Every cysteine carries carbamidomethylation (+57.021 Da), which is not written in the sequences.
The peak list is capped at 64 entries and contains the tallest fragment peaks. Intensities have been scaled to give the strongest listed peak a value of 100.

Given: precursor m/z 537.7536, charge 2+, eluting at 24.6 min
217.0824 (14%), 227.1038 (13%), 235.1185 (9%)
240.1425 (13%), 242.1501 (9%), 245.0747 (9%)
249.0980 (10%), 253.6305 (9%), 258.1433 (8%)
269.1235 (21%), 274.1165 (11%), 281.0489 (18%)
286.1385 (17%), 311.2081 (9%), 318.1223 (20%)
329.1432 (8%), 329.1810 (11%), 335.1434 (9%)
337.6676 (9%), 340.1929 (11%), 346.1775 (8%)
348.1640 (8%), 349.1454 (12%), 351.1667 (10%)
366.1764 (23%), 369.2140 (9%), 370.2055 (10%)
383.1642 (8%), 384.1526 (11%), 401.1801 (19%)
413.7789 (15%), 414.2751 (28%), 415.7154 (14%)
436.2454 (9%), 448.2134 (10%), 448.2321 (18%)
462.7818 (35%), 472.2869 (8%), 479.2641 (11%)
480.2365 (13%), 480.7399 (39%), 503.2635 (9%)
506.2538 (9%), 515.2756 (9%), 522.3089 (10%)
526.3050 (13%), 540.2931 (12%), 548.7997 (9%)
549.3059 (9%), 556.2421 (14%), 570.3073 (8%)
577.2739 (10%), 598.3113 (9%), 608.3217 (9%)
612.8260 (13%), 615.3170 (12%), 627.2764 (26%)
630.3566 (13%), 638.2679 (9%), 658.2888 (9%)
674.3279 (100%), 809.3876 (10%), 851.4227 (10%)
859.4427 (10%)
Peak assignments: y5 at 674.3279; b5 at 627.2764; y2-NH3 at 318.1223; b3 at 401.1801; y3 at 448.2321; y6^2 at 415.7154; a2 at 217.0824; y7^2 at 480.2365; b3-NH3 at 384.1526; y4 at 577.2739; y2 at 335.1434; b2 at 245.0747; y5^2 at 337.6676; b3-H2O at 383.1642
Peptide call: DERPELCR (99%)
Chemical formula: C42H71N15O16S
Monoisotopic mass: 1073.4924 Da
Matched intensity: 31%
Bonds covered: 6 of 7
Specificity: one end was not made by the enzyme

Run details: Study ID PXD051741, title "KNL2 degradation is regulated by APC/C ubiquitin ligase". Species: Arabidopsis thaliana. Enzymatic digestion was performed using trypsin. Instrument used: maXis.